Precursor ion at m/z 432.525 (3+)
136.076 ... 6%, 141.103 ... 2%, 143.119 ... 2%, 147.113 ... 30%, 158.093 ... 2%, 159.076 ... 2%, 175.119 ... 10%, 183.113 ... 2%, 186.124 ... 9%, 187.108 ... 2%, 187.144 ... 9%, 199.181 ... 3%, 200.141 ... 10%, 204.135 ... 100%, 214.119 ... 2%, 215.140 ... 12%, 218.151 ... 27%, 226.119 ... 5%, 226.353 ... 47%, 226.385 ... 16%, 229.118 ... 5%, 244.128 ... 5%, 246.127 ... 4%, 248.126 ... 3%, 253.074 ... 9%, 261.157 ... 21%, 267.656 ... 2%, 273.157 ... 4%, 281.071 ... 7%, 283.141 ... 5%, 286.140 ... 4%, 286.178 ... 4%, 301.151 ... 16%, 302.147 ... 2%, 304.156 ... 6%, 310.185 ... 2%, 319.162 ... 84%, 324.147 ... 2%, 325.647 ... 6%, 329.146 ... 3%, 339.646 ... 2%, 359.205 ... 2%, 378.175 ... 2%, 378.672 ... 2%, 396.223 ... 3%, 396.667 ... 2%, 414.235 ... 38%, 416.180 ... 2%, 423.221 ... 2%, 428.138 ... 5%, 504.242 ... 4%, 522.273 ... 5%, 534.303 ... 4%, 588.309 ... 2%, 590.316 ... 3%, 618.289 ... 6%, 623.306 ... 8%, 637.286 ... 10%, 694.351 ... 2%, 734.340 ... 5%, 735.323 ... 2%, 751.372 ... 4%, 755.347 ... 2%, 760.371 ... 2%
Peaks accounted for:
158.093: y1-NH3
175.119: y1
253.074: a2
281.071: b2
339.646: b5²⁺
378.175: y6²⁺
396.667: b6²⁺
416.180: y3-NH3
428.138: b3
504.242: y4
618.289: y5
755.347: y6
Proposed sequence: C[+39.9949]HFIHNAEER
Estimated confidence: 40%
Alternative assignments: none close

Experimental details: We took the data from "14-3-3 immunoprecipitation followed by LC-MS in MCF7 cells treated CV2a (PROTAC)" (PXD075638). The sample was taken from Homo sapiens. Enzyme used for proteolysis: trypsin. Instrument = Orbitrap Exploris 480; fragmentation = HCD.